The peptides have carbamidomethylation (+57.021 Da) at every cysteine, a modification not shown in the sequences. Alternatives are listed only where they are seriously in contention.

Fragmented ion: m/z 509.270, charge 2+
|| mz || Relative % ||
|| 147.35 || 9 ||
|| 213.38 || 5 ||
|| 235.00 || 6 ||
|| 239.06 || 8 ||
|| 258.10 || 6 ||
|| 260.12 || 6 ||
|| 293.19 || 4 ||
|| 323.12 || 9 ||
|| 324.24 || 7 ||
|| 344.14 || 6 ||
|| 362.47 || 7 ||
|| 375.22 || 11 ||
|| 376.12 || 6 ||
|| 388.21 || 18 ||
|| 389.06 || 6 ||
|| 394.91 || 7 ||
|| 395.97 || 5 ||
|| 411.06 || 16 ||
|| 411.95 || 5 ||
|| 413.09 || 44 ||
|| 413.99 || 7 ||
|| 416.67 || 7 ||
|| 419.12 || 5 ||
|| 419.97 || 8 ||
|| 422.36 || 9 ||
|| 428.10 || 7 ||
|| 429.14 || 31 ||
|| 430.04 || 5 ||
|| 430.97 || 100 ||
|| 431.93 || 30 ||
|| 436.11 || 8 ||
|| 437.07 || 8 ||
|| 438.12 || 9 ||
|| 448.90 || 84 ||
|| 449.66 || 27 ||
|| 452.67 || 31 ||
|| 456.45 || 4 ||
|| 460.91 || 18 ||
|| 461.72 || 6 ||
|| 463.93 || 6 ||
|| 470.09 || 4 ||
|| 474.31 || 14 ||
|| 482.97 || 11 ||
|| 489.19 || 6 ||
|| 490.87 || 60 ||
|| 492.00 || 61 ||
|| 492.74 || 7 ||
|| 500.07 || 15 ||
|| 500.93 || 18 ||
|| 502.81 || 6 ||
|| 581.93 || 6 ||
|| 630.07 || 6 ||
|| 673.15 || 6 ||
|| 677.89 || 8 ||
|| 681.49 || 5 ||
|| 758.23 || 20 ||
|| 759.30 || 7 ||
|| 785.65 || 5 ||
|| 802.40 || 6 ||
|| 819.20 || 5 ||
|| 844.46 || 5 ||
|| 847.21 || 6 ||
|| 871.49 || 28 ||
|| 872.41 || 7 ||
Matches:
#1 SQEREQIK (confidence 90%)
Calculated mass: 1016.5251 Da; Cleavages seen: 4 of 7; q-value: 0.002; Neutral mass: 1016.525 Da
Fragment assignments:
260.12 y2
388.21 y3
802.40 y6
758.23 b6
871.49 b7
389.06 y3 13C
759.30 b6 13C
872.41 b7 13C

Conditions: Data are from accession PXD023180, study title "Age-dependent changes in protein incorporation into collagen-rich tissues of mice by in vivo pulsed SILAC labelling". The sample was taken from Mus musculus. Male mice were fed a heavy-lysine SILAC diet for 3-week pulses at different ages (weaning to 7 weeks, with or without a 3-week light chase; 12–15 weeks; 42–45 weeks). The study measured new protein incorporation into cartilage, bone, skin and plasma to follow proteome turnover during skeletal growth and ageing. Sample conditions: treatment: pulsed SILAC heavy lysine diet. Digest: trypsin. Fragmentation was done with CID. The fragment scans are low resolution (about ±0.5 m/z).